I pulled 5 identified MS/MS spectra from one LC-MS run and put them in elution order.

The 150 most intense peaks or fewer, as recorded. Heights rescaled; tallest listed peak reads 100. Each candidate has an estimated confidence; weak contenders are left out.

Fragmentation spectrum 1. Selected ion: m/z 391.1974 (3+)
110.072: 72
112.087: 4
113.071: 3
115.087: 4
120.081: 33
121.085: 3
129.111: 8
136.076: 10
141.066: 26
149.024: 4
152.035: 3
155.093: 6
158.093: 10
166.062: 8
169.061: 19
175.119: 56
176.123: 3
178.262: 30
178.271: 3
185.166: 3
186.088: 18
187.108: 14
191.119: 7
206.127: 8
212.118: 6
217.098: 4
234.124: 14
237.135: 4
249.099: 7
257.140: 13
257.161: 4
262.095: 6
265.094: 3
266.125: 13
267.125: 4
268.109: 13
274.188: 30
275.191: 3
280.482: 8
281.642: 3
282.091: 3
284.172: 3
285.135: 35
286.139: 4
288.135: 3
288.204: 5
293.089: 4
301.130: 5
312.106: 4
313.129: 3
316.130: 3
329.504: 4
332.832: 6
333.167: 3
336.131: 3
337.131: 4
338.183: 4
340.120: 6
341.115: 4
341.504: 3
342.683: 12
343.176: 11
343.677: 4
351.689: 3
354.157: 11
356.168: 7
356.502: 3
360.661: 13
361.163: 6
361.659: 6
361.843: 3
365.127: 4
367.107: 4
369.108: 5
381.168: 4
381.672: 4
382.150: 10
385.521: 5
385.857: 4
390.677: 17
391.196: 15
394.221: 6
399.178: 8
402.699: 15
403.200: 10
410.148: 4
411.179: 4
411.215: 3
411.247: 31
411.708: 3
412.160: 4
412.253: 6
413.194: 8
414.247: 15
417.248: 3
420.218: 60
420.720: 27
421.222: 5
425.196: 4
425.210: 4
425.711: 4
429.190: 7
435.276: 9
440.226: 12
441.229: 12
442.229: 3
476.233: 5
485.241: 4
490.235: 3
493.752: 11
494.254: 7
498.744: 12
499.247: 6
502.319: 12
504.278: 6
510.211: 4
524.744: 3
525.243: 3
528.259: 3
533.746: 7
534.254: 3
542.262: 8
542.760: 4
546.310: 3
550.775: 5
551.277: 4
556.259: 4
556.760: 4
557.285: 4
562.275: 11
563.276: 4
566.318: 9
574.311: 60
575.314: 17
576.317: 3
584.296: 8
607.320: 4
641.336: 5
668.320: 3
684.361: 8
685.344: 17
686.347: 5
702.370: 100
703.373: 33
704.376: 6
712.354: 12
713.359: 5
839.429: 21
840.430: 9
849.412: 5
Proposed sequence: ANFHQYHVR (confident)
Protein match: Hypothetical conserved protein (RHE_PE00394, Q2K135) | Protein positions: 65-73
Ions assigned: 702.370 y5, 110.072 Imm-H, 420.218 y6++, 574.311 y4, 175.119 y1, 285.135 FH internal, 120.081 Imm-F, 703.373 y5 isotope, 411.247 y3, 274.188 y2, 420.720 y6++ isotope, 839.429 y6, 169.061 b2-NH3, 186.088 b2, 685.344 y5-NH3, 575.314 y4 isotope, 391.196 p+++, 266.125 HQ internal, 257.140 FH-CO internal, 343.176 y5-NH3++, 493.752 y7++, 136.076 Imm-Y, 158.093 a2, 840.430 y6 isotope, 206.127 y3++, 280.482 y6+++, 413.194 FHQ internal, 542.262 y8-NH3++, 399.178 NFH internal, 494.254 y7++ isotope, 429.190 HQY internal, 704.376 y5 2nd isotope, 394.221 y3-NH3, 412.253 y3 isotope, 421.222 y6++ 2nd isotope, 686.347 y5-NH3 isotope, 550.775 y8++, 301.130 YH internal, 385.521 p-NH3+++, 286.139 FH internal isotope, 112.087 Imm-R-NH3, 542.760 y8-NH3++ isotope, 551.277 y8++ isotope, 557.285 y4-NH3, 385.857 p-NH3+++ isotope, 329.504 y7+++, 485.241 y7-NH3++, 343.677 y5-NH3++ isotope, 257.161 y2-NH3, 237.135 HV internal, 275.191 y2 isotope, 176.123 y1 isotope, 316.130 b3-NH3, 121.085 Imm-F isotope, 528.259 QYHV internal, 411.708 y6-NH3++, 490.235 b8-H2O++, 576.317 y4 2nd isotope, 351.689 y5++

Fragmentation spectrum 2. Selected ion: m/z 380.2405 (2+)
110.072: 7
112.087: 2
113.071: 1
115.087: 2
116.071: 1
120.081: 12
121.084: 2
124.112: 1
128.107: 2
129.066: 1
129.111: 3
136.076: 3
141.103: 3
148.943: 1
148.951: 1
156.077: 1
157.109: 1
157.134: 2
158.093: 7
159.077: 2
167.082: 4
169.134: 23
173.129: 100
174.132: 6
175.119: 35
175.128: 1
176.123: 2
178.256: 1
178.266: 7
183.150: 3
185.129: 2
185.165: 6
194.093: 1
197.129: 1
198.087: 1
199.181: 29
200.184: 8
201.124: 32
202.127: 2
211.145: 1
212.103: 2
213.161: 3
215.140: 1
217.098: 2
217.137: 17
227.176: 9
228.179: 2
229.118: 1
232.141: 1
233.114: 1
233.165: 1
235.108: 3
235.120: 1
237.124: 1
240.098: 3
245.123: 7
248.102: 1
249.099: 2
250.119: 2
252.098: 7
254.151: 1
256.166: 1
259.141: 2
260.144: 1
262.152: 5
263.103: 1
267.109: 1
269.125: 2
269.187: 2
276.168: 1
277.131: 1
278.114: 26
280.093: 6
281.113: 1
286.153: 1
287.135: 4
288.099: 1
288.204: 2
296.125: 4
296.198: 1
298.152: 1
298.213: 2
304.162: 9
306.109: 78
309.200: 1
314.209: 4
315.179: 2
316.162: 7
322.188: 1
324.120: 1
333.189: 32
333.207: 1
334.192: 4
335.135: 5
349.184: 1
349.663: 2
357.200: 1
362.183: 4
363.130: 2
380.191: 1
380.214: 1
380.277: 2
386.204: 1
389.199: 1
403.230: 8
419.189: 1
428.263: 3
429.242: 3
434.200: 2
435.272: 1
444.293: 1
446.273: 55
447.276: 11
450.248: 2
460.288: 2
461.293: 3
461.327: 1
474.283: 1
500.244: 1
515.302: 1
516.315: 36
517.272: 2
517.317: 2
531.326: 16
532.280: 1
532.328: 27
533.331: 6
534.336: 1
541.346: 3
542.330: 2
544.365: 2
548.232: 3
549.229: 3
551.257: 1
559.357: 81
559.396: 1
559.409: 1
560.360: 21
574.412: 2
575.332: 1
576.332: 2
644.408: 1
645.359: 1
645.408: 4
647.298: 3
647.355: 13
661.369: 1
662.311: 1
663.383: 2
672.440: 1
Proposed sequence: SLLLASR (confident)
Protein match: Transport permease protein (wzm, Q2KC69) | Protein positions: 29-35
Ions assigned: 173.129 a2, 559.357 y5, 446.273 y4, 175.119 y1, 201.124 b2, 333.189 y3, 199.181 LL-CO internal, 560.360 y5 isotope, 447.276 y4 isotope, 227.176 LL internal, 200.184 LL-CO internal isotope, 158.093 y1-NH3, 316.162 y3-NH3, 245.123 y2-NH3, 174.132 a2 isotope, 262.152 y2, 334.192 y3 isotope, 314.209 b3, 428.263 y4-H2O, 429.242 y4-NH3, 541.346 y5-H2O, 176.123 y1 isotope, 298.213 LLA internal, 157.134 LA-CO internal, 542.330 y5-NH3, 159.077 AS internal, 202.127 b2 isotope, 228.179 LL internal isotope, 315.179 y3-H2O, 185.129 LA internal, 112.087 Imm-R-NH3, 672.440 y6, 296.198 b3-H2O, 157.109 y1-H2O

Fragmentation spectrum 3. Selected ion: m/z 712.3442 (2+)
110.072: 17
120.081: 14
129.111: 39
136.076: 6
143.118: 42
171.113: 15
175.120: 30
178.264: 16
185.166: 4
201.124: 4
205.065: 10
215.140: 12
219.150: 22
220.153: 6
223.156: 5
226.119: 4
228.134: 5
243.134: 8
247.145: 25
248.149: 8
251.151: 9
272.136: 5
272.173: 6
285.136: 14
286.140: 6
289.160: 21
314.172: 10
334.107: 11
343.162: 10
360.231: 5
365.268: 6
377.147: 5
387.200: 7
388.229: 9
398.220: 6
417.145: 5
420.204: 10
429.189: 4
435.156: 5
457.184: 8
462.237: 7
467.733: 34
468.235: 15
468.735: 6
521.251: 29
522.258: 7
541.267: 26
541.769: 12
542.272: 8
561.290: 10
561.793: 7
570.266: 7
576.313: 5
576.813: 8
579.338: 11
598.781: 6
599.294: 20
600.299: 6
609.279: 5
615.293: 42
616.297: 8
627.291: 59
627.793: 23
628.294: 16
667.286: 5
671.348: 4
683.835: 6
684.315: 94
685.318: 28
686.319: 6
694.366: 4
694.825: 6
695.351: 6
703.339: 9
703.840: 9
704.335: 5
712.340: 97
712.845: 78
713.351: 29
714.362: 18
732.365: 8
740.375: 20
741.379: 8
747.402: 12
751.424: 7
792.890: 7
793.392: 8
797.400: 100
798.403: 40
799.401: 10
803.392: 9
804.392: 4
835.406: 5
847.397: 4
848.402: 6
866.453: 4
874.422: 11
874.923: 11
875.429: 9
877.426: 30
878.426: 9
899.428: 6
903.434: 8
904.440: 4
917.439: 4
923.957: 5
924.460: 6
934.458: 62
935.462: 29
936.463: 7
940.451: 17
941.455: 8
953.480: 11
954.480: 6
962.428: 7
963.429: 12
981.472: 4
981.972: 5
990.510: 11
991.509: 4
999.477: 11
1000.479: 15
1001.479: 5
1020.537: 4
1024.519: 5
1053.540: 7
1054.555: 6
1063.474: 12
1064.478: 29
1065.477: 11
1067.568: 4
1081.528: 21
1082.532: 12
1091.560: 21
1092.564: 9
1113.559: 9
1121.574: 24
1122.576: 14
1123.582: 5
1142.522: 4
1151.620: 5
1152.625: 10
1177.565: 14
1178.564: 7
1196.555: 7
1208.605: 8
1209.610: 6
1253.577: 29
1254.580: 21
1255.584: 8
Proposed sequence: GIGDFHLYTMNR (confident)
Protein match: Methylenetetrahydrofolate reductase (metF, Q2K697) | Protein positions: 264-275
Ions assigned: 797.400 y6, 684.315 y5, 934.458 y7, 627.291 b6, 143.118 a2, 798.403 y6 isotope, 467.733 y7++, 175.120 y1, 935.462 y7 isotope, 1253.577 y10, 521.251 y4, 685.318 y5 isotope, 541.267 y8++, 289.160 y2, 1081.528 y8, 1254.580 y10 isotope, 599.294 a6, 740.375 b7, 110.072 Imm-H, 628.294 b6 isotope, 171.113 b2, 468.235 y7++ isotope, 285.136 FH internal, 120.081 Imm-F, 1082.532 y8 isotope, 541.769 y8++ isotope, 343.162 b4, 420.204 y3, 799.401 y6 2nd isotope, 703.339 p-H2O++, 703.840 p-H2O++ isotope, 251.151 HL internal, 741.379 b7 isotope, 457.184 GDFH internal, 1255.584 y10 2nd isotope, 903.434 b8, 542.272 y8++ 2nd isotope, 936.463 y7 2nd isotope, 522.258 y4 isotope, 1196.555 y9, 598.781 y9++, 398.220 FHL internal, 136.076 Imm-Y, 683.835 y11++, 286.140 IGD internal, 686.319 y5 2nd isotope, 600.299 a6 isotope, 468.735 y7++ 2nd isotope, 609.279 b6-H2O, 228.134 b3, 704.335 p-H2O++ 2nd isotope, 223.156 HL-CO internal, 667.286 y5-NH3, 272.136 y2-NH3, 917.439 y7-NH3, 904.440 b8 isotope
Likely also present: VFITDDAELM[+15.9949]PR (2+), giving 247.145 b2, 272.173 y2, 360.231 b3, 847.397 y7, 962.428 y8, 1063.474 y9

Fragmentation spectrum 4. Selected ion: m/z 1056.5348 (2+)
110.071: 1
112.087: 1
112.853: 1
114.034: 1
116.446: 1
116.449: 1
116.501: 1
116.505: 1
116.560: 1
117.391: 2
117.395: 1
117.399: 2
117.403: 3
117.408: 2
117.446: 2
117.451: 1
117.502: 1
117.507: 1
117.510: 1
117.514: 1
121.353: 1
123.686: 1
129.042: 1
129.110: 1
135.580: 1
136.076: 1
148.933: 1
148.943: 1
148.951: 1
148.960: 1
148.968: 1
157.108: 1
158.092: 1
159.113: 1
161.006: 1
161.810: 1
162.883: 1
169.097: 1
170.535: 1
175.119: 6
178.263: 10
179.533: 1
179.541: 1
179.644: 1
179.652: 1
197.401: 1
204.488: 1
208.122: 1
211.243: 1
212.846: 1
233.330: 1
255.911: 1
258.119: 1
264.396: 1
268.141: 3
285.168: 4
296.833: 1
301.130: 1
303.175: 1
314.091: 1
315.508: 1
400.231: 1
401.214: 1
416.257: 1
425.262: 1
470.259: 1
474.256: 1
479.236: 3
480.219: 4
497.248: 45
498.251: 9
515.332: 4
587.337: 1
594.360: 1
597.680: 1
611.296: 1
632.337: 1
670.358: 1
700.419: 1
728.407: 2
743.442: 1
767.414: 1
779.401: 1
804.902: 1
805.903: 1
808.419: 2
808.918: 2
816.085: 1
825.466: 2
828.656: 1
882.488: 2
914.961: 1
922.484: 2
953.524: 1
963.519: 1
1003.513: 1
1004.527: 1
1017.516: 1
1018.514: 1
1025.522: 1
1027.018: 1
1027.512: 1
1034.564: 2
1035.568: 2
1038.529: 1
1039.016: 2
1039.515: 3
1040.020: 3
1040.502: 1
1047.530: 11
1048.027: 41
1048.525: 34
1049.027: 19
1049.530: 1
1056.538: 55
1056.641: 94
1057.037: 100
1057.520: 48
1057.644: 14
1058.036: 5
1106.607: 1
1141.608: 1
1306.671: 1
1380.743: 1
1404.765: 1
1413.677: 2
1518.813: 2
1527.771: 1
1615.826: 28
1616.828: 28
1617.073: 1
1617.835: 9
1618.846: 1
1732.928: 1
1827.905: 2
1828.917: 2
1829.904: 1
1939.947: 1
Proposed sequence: QRPDPAFHEAALFGAISER (probable)
Protein match: Probable 3-oxoacyl-(Acyl-carrier-protein) synthase II protein (RHE_CH02475, Q2K7D4) | Protein positions: 142-160
Ions assigned: 1057.037 p++ isotope, 1056.538 p++, 497.248 b4, 1048.027 p-NH3++, 1048.525 p-NH3++ isotope, 1616.828 y15 isotope, 1615.826 y15, 1049.027 p-NH3++ 2nd isotope, 1047.530 p-H2O++, 1617.835 y15 2nd isotope, 498.251 b4 isotope, 175.119 y1, 285.168 b2, 480.219 b4-NH3, 479.236 b4-H2O, 268.141 b2-NH3, 1034.564 y10, 808.419 y15++, 808.918 y15++ isotope, 1035.568 y10 isotope, 1828.917 y17 isotope, 1827.905 y17, 1049.530 p-NH3++ 3rd isotope, 169.097 PA internal, 779.401 y7, 1618.846 y15 3rd isotope, 804.902 b15++, 632.337 y6, 963.519 y9, 157.108 y1-H2O, 110.071 Imm-H, 158.092 y1-NH3, 112.087 Imm-R-NH3

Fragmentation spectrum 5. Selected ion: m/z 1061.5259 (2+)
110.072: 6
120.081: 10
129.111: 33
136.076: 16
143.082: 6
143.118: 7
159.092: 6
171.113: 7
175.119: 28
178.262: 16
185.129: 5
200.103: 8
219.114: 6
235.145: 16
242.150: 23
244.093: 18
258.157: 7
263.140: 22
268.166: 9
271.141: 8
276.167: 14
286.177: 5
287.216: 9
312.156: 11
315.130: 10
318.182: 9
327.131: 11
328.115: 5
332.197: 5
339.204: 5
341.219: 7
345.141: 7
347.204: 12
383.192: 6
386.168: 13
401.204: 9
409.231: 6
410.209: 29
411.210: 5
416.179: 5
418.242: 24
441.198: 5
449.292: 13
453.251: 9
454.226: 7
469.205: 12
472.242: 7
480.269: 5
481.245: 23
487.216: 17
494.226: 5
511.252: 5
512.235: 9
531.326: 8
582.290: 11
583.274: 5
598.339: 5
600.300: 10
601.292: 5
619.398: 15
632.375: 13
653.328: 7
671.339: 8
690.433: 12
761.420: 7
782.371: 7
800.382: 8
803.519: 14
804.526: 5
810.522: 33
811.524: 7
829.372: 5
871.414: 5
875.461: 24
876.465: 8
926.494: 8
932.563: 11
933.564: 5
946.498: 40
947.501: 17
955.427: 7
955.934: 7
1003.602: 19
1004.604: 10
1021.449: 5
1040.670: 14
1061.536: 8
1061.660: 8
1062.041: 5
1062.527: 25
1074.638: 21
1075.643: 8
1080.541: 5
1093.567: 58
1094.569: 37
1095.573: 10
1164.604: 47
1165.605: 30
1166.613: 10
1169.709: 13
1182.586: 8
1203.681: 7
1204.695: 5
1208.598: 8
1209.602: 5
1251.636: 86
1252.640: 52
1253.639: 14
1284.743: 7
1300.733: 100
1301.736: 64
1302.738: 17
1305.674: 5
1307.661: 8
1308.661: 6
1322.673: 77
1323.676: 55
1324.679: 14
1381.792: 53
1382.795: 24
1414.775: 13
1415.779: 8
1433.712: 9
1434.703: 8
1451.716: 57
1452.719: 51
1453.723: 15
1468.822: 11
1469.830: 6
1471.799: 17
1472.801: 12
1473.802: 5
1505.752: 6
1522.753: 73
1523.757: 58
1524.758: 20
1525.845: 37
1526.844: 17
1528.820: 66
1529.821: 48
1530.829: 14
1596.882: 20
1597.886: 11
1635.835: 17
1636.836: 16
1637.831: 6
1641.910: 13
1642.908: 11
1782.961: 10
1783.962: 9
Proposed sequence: AAQDTLAEASAFANETIAATR (confident)
Protein match: Probable multidrug ABC transporter, ATP-binding protein (RHE_CH03507, Q2K4H3) | Protein positions: 175-195
Ions assigned: 1251.636 y12, 1322.673 y13, 1522.753 y15, 1093.567 y10, 1523.757 y15 isotope, 1451.716 y14, 1323.676 y13 isotope, 1252.640 y12 isotope, 1452.719 y14 isotope, 1164.604 y11, 946.498 y9, 1094.569 y10 isotope, 1165.605 y11 isotope, 175.119 y1, 418.242 y4, 875.461 y8, 1524.758 y15 2nd isotope, 244.093 QD internal, 947.501 y9 isotope, 1635.835 y16, 487.216 b5, 1636.836 y16 isotope, 1453.723 y14 2nd isotope, 1324.679 y13 2nd isotope, 276.167 y2, 1253.639 y12 2nd isotope, 632.375 y6, 386.168 b4, 469.205 b5-H2O, 347.204 y3, 327.131 QDT-H2O internal, 582.290 b6-H2O, 1095.573 y10 2nd isotope, 600.300 b6, 315.130 AQD internal, 120.081 Imm-F, 1166.613 y11 2nd isotope, 401.204 DTLA internal, 268.166 TLA-H2O internal, 1433.712 y14-H2O, 671.339 b7, 271.141 b3, 200.103 AQ internal, 531.326 y5, 876.465 y8 isotope, 1434.703 y14-H2O isotope, 800.382 b8, 653.328 b7-H2O, 761.420 y7, 345.141 QDT internal, 258.157 y2-H2O, 782.371 b8-H2O, 219.114 AF internal, 1637.831 y16 2nd isotope, 143.082 b2, 416.179 AQDT internal, 871.414 b9, 583.274 b6-NH3, 185.129 LA internal, 286.177 TLA internal

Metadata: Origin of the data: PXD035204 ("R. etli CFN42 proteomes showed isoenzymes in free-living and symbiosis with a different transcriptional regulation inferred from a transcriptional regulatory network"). The biological source of the sample is Rhizobium etli CFN 42. The sample: strain: CFN42; material: free-living cells; setting: free-living culture; time: 6 h growth; medium: minimal medium with ammonium chloride and succinate. Protein cleavage by trypsin. These are HCD spectra acquired on LTQ.